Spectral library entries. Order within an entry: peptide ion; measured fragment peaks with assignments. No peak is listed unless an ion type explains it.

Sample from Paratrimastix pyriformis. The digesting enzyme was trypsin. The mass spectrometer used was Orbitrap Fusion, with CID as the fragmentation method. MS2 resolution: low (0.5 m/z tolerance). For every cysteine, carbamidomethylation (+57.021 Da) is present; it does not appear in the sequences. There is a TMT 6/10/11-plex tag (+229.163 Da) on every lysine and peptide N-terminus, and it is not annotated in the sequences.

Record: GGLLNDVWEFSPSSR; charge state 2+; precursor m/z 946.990
344.16	6	b2
457.24	7	b3
533.31	10	y5
680.26	29	y6
799.37	93	b6
800.49	10	b6 M+1
809.32	19	y7
938.20	45	precursor-H2O++
995.51	29	y8
1056.76	6	a8
1067.55	12	b8-NH3
1084.78	20	b8
1094.70	100	y9
1209.58	11	y10
1213.76	32	b9
1323.70	20	y11
1360.80	28	b10
1436.77	15	y12
1447.84	19	b11
1606.91	8	y14
Chance of being right: 0.99

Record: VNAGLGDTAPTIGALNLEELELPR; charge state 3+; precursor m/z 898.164
272.23	38	y2
385.29	68	y3
386.32	13	y3 M+1
514.42	35	b3 or y4
627.35	16	y5
661.44	28	b12-H2O++
670.39	6	b12++
699.14	14	b13++
734.67	20	b14++
791.06	9	b15++
833.36	28	y15++
885.37	19	y7
957.71	11	b8
969.48	28	b18++
998.61	7	y8
1028.59	95	b9
1029.71	71	b9 M+1
1034.02	27	b19++
1090.51	32	y21++ or b20++
1112.68	14	y9
1113.59	13	y9 M+1
1154.57	18	b21++
1211.57	100	b22++
1225.87	7	y10
1226.79	8	b11
1339.90	47	b12
1340.88	35	b12 M+1
1353.85	12	y12
Chance of being right: 0.99

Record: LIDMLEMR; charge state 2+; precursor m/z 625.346
289.25	7	y2-NH3
306.26	62	y2
315.29	5	a1
343.30	11	b1
435.17	1	y3
456.33	6	b2
571.32	83	b3
572.34	4	b3 M+1
616.45	9	precursor-H2O++
679.31	76	y5
680.44	7	y5 M+1
702.34	13	b4
703.38	1	b4 M+1
794.30	8	y6
815.54	19	b5
907.40	18	y7
908.50	2	y7 M+1
944.61	100	b6
1075.66	9	b7
Chance of being right: 0.99